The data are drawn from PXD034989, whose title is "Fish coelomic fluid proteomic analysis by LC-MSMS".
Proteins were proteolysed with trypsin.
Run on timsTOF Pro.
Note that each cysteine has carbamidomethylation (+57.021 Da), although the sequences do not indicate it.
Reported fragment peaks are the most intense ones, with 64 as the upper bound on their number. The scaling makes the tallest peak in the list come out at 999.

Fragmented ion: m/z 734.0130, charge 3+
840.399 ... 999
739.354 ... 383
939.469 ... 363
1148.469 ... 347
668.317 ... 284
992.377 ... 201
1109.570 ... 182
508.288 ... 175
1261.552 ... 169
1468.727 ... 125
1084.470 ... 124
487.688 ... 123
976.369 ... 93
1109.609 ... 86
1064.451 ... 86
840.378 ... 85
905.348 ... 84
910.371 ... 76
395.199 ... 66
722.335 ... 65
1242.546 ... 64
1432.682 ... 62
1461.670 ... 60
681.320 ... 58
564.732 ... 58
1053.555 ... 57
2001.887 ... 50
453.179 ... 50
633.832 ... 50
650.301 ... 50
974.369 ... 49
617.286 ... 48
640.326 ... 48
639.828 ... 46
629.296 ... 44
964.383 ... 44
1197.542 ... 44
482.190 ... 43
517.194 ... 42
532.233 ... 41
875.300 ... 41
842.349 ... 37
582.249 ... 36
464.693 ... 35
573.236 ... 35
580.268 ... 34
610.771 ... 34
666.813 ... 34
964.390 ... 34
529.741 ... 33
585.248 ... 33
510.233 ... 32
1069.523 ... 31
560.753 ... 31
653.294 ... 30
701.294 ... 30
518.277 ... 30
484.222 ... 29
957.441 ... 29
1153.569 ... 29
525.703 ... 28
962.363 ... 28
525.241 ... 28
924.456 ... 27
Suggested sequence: VTM(+15.99)EHSGM(+15.99)SVGLVTACLYGR
Confidence in the match: very high, 99%
Elemental formula: C91H150N26O31S3; Mass error: +2.2 ppm; Explained intensity: 66%; Residues the ladder does not order: V1-S6, G7-M8, Y18-R20
Annotation:
- 395.199: y3
- 508.288: y4
- 668.317: y5
- 739.354: y6
- 840.399: y7
- 939.469: y8
- 1109.570: y10
- 701.294: b6
- 905.348: b8
- 453.179: b8++
- 992.377: b9
- 1148.469: b11
- 1261.552: b12
- 1461.670: b14
- 722.335: y6-NH3
- 639.828: y12-NH3++
- 974.369: b9-H2O
- 487.688: b9-H2O++
- 1084.470: b11-CH4SO
- 964.383: a9
- 640.326: y12-NH3++ isotope